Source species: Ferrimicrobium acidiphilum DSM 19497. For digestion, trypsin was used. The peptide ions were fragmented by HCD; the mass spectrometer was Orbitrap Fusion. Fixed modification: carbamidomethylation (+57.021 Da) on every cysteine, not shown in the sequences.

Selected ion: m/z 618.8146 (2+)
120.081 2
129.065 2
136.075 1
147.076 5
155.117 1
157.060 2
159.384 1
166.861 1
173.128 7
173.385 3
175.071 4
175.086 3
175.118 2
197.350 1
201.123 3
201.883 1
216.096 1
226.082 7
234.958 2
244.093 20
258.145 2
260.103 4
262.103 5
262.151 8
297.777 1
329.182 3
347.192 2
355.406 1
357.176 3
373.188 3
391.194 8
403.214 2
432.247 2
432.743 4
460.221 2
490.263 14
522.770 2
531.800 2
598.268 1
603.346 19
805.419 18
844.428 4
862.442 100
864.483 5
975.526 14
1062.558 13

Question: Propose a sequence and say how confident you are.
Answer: SSSIGW[Oxidation]LVESR - 90%

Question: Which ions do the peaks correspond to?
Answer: 147.076 -> a2 | 157.060 -> b2-H2O | 173.128 -> int SI-CO | 175.071 -> b2 | 175.118 -> y1 | 201.123 -> int SI | 244.093 -> b3-H2O | 258.145 -> int SIG | 260.103 -> int GW[Oxidation] | 262.103 -> b3 | 262.151 -> y2 | 357.176 -> b4-H2O | 373.188 -> int IGW[Oxidation] | 391.194 -> y3 | 403.214 -> y6²⁺ | 460.221 -> int SIGW[Oxidation] | 490.263 -> y4 | 603.346 -> y5 | 805.419 -> y6 | 844.428 -> y7-H2O | 862.442 -> y7 | 975.526 -> y8 | 1062.558 -> y9

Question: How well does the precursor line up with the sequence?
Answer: A theoretical m/z of 618.8146 puts the error at 0.0 ppm.

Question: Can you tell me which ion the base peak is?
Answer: The peak at m/z 862.442 is assigned to y7, which represents the last 7 residues (GWLVESR), charge 1+.